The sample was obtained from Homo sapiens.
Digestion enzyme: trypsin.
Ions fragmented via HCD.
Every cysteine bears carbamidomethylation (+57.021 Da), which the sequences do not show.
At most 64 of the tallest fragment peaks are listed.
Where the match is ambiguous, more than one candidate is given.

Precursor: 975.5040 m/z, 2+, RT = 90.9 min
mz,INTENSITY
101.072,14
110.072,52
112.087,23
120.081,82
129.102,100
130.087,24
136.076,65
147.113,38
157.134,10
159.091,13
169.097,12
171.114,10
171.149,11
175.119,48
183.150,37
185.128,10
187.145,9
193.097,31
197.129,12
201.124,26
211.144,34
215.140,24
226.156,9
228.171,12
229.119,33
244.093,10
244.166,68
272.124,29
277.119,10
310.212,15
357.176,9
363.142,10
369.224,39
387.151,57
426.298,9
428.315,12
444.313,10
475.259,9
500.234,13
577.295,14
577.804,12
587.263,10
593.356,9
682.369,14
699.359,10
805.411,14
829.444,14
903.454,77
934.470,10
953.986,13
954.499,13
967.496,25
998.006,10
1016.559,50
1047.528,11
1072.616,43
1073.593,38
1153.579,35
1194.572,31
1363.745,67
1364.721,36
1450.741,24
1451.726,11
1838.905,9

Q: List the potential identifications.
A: [Carbamyl]-DIDLSPIHIGFGCIPPR [near certain]

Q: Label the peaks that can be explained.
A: y1 = 175.119 | y3 = 369.224 | y6 = 699.359 | y8 = 903.454 | y10 = 1153.579 | y10^2 = 577.295 | y12 = 1363.745 | y12^2 = 682.369 | y13 = 1450.741 | b2 = 272.124 | b3 = 387.151 | b4 = 500.234 | b5 = 587.263 | b8 = 934.470 | b9 = 1047.528 | H immonium = 110.072 | R-NH3 immonium = 112.087 | F immonium = 120.081

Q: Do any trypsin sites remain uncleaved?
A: Zero.

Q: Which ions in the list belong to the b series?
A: b2, b3, b4, b5, b8 and b9.